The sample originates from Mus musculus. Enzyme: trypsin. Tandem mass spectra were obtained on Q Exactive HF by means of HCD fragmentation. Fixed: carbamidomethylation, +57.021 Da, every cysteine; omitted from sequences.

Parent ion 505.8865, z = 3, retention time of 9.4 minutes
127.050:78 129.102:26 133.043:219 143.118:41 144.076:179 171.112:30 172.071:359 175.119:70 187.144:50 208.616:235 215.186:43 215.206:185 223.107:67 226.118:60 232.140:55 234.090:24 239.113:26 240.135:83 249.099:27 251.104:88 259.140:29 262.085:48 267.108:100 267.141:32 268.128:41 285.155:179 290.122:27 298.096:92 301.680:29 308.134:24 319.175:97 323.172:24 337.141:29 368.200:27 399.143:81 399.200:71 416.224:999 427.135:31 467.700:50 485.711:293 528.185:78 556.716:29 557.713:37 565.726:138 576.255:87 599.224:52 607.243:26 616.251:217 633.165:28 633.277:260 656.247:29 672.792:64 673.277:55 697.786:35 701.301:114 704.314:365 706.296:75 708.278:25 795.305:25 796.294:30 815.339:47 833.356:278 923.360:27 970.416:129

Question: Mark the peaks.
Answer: {"y1": 175.119, "y2": 232.140, "y3": 319.175, "y4": 416.224, "y4++": 208.616, "y5": 576.255, "y6": 633.277, "y7": 704.314, "y8": 833.356, "y9": 970.416, "y9++": 485.711, "y10++": 565.726, "y11++": 616.251, "y12++": 672.792, "y13++": 701.301, "b2": 172.071, "b3": 285.155, "y4-NH3": 399.200, "y6-H2O++": 308.134, "y8-H2O": 815.339, "y10-H2O++": 556.716, "y11-H2O++": 607.243, "b3-NH3": 268.128, "b7-NH3": 795.305, "b9-NH3": 923.360, "a2": 144.076, "int. GL-CO": 143.118, "int. GL": 171.112, "int. TC-CO": 234.090, "int. HE-CO": 239.113, "int. HE-H2O": 249.099, "int. TC": 262.085, "int. HE": 267.108, "int. CH": 298.096, "int. TCH": 399.143, "int. TCHE": 528.185, "imm. C(cam)": 133.043}

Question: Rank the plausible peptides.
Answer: NGLTCHEAGCPSGR - secure, 99%

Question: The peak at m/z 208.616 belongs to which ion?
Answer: That peak, m/z 208.616, is y4++: the last 4 residues (PSGR), charge 2+.

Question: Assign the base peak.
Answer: m/z 416.224 is labelled y4, which refers to the last 4 residues (PSGR), charge 1+.